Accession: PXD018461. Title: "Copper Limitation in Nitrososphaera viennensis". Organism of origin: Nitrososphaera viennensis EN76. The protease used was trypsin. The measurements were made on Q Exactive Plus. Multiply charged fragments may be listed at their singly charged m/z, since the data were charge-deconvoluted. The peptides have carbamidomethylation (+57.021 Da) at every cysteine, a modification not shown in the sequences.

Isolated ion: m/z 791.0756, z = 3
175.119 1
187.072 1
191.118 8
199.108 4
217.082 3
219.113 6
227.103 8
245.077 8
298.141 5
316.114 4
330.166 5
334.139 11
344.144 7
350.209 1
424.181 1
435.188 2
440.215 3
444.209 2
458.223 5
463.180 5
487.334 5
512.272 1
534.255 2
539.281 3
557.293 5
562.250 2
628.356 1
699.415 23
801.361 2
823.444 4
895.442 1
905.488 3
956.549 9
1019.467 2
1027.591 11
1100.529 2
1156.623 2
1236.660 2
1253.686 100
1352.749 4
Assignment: FADEVGASELVPEAGSIPDIKAR
Assignment confidence: confident
Modifications: none
Calculated mass: 2370.2067 Da
Precursor mass error: -0.7 ppm
Share of listed intensity explained: 90%
Protein: Uncharacterized protein (NVIE_013660, A0A060HJZ5)
Residues: 76-98
Species: Nitrososphaera viennensis
Observed mass: 2370.205 Da
Residues whose order the peaks leave open: F1-A2, G6-L10, G15-I17, P18-D19, I20-A22
Annotation: 175.119 -> y(1) | 487.334 -> y(4) | 699.415 -> y(6) | 350.209 -> y(6)^2 | 956.549 -> y(9) | 1027.591 -> y(10) | 1156.623 -> y(11) | 1253.686 -> y(12) | 1352.749 -> y(13) | 905.488 -> y(18)^2 | 219.113 -> b(2) | 334.139 -> b(3) | 463.180 -> b(4) | 562.250 -> b(5) | 1019.467 -> b(10) | 1236.660 -> y(12)-NH3 | 1100.529 -> b(11)-H2O | 191.118 -> a(2) | 435.188 -> a(4) | 534.255 -> a(5) | 187.072 -> int(AD) | 199.108 -> int(PE-CO) | 217.082 -> int(SE) | 227.103 -> int(PE) | 245.077 -> int(DE) | 298.141 -> int(PEA) | 316.114 -> int(ADE) | 330.166 -> int(SEL) | 344.144 -> int(DEV)